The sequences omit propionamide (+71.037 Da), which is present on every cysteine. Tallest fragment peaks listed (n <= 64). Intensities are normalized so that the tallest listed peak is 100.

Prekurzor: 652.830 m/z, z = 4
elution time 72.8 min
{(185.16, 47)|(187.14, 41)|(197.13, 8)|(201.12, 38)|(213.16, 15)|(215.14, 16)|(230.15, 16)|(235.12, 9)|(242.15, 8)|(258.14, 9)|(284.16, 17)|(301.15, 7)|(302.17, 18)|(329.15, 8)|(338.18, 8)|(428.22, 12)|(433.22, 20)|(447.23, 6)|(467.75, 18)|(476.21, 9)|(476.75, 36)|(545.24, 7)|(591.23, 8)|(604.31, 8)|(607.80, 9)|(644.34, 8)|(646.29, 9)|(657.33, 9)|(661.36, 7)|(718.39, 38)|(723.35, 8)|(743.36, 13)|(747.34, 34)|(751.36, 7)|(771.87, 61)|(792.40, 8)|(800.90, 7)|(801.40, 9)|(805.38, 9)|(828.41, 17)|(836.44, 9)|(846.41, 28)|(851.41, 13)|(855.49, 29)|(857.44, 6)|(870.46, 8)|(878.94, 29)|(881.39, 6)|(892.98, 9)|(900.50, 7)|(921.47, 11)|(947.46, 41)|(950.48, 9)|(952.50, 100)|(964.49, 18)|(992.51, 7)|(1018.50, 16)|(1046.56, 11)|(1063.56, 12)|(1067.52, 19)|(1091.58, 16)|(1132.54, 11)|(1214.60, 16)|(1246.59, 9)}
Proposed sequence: IVGAPM(+15.99)HDLLLWNNATVTTCHSK (0.99)
Chemical formula: C114H182N32O34S2
Share of listed intensity explained: 28%
Cleavages seen: 12 of 22
From protein: C-1-tetrahydrofolate synthase, cytoplasmic (MTHFD1, P11586)
Position in protein: 176-198
Measured neutral mass: 2607.291 Da
Identified fragments: 185.16 [a2], 947.46 [y8], 747.34 [y6], 846.41 [y7], 302.17 [int TVT], 828.41 [y7-H2O], 284.16 [int TVT-H2O], 1018.50 [y9], 213.16 [b2], 1063.56 [b10], 1132.54 [y10], 1246.59 [y11], 646.29 [y5], 950.48 [b9], 792.40 [b21+++], 723.35 [int PM(+15.99)HDLL], 545.24 [y4]

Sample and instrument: Organism: Homo sapiens. The proteins were cleaved with trypsin. Setup: Q Exactive HF, HCD.